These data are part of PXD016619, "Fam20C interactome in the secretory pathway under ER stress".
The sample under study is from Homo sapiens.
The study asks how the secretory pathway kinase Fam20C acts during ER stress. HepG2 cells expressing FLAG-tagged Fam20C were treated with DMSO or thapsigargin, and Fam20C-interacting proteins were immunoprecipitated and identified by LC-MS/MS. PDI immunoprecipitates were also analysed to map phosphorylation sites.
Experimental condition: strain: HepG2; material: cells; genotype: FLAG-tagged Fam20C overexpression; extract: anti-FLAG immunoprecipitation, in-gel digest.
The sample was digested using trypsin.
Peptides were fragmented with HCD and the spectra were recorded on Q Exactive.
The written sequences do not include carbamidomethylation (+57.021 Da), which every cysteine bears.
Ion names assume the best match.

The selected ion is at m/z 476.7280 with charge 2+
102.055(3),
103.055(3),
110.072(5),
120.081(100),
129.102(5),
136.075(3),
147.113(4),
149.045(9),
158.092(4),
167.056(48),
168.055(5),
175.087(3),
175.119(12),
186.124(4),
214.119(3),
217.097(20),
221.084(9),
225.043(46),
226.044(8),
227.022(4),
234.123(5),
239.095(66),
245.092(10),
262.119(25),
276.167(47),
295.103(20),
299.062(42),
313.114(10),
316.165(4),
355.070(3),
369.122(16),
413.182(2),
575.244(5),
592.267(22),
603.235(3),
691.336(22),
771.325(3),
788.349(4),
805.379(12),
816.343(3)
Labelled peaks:
120.08 → F immonium
276.17 → y2
262.12 → b2
592.27 → y5
691.34 → y6
175.12 → y1
805.38 → y7
245.09 → b2-NH3
234.12 → a2
575.24 → y5-NH3
186.12 → internal NV-CO
788.35 → y7-NH3
158.09 → y1-NH3
214.12 → internal NV
Best hit: FNVNSDTR, probability 99%
Mods: none; Formula: C39H61N13O15; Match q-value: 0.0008; Protein: Extracellular serine/threonine protein kinase FAM20C (FAM20C, Q8IXL6); Precursor neutral mass: 951.441 Da